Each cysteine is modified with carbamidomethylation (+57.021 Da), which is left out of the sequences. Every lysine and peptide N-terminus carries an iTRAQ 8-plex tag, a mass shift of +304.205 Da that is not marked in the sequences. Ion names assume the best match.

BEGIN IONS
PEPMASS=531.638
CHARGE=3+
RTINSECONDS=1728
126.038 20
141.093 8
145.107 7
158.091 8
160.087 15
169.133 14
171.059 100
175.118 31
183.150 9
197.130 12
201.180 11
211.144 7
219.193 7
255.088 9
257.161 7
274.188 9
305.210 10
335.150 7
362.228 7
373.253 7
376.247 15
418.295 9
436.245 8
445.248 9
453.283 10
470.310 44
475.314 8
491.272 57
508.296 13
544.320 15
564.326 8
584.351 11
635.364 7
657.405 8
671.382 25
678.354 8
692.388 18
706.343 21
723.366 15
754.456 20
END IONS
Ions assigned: 158.091 y1-17 | 175.118 y1 | 305.210 intact tag | 445.248 y4 | 544.320 y5 | 564.326 b3 | 635.364 b4 | 657.405 y6 | 692.388 b5 | 754.456 y7
Ranked matches:
#1 TSAAGFPLVAAQR | 99%
Monoisotopic mass: 1591.8989 Da; Backbone bonds with an ion: 8 of 12; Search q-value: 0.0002; Taxon: Mus musculus; Precursor neutral mass: 1591.892 Da; Order not fixed by the main ion series: T1-A3, A10-Q12

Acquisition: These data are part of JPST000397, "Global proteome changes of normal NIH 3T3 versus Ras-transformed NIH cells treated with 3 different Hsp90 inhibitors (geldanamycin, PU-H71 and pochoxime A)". The sample under study is from Mus musculus. Conditions of this sample: material: cultured fibroblast cells; time: 24 h treatment; medium: DMEM with 10% fetal bovine serum; mixed in run: normal NIH-3T3 and Ras-transformed NIH-3T3 cells treated with vehicle (DMSO), geldanamycin, PU-H71 or pochoxime A. Proteins were subjected to digestion with trypsin. Which instrument? TripleTOF 5600.